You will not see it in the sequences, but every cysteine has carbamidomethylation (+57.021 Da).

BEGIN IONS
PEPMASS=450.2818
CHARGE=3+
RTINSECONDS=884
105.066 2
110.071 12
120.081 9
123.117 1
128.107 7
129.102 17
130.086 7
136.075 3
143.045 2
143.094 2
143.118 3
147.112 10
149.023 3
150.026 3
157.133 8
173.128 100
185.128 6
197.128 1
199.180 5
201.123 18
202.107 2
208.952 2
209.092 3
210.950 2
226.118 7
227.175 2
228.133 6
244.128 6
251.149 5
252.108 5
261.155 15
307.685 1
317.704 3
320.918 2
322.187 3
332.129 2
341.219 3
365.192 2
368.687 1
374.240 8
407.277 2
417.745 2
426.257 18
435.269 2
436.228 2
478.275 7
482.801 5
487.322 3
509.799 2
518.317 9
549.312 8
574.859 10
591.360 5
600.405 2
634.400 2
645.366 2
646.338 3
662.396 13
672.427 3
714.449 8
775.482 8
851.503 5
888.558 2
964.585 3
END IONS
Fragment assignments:
immonium H: 110.071
y1-H2O: 129.102
y1-NH3: 130.086
y1: 147.112
internal-IA-CO: 157.133
a2: 173.128
internal-IA: 185.128
internal-II-CO: 199.180
b2: 201.123
internal-II: 227.175
internal-NL: 228.133
y2-NH3: 244.128
internal-LH: 251.149
internal-HN: 252.108
y2: 261.155
internal-ALH: 322.187
internal-NLI: 341.219
internal-LHN: 365.192
y3: 374.240
y7-NH3++: 417.745
y7++: 426.257
internal-IALH: 435.269
internal-ALHN: 436.228
internal-LHNL: 478.275
y8++: 482.801
y4: 487.322
y9-NH3++: 509.799
y9++: 518.317
y10++: 574.859
y5: 600.405
y6: 714.449
y7: 851.503
y8: 964.585
Best match: SIIALHNLIINK
Confidence: very strong, 99%
Elemental formula: C62H109N17O16
Monoisotopic mass: 1347.8238 Da
Precursor mass error: -0.2 ppm
Cleavages seen: 10 of 11
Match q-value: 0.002
Species: Dictyostelium discoideum
Neutral mass: 1347.824 Da
Residues whose order the peaks leave open: S1-I2

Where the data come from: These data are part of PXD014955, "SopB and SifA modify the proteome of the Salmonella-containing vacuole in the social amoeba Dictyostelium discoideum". Organisms in this study: Dictyostelium discoideum and Salmonella enterica subsp. enterica serovar Typhimurium str. 14028S. Sample conditions: fraction: gel slice 7. Digestion of the proteins employed trypsin. Spectra were acquired by HCD fragmentation; the instrument was Q Exactive.